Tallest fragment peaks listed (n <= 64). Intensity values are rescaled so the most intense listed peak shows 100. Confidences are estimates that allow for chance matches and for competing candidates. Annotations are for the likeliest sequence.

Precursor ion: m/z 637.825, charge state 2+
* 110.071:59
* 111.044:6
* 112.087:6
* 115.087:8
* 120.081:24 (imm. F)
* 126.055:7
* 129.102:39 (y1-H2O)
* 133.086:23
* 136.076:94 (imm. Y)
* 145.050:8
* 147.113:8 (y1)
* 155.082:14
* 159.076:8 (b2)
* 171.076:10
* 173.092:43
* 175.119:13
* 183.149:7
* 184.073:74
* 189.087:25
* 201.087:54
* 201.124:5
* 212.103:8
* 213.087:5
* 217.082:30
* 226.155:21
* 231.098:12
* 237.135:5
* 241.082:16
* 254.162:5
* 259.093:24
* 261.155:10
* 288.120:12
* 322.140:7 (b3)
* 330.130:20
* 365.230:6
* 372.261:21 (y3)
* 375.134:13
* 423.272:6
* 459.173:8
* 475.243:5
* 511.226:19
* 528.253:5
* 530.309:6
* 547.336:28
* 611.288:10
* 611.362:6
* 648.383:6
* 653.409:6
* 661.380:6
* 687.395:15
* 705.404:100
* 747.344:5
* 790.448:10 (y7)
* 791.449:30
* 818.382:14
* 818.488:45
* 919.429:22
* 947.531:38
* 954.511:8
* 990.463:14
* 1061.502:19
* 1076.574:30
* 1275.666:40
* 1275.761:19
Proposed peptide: SAYYPSSFPKK
Probability correct: 0.90
Other possibilities: n/a
Modifications: none | Molecular formula: C61H87N13O17 | Calculated mass: 1273.6343 Da | Share of listed intensity explained: 16% | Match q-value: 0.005 | Protein: Transmembrane protein 119 (TMEM119, Q4V9L6) | Order taken from the database: S1-A2, P5-F8, P9-K10

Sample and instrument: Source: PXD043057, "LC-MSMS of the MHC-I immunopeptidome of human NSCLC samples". The sample comes from Homo sapiens. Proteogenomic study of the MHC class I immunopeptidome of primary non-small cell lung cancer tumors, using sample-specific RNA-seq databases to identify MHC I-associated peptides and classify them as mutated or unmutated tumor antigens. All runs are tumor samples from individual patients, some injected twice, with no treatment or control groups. No protease step here; the peptides were measured undigested. Data were collected on orbitrap.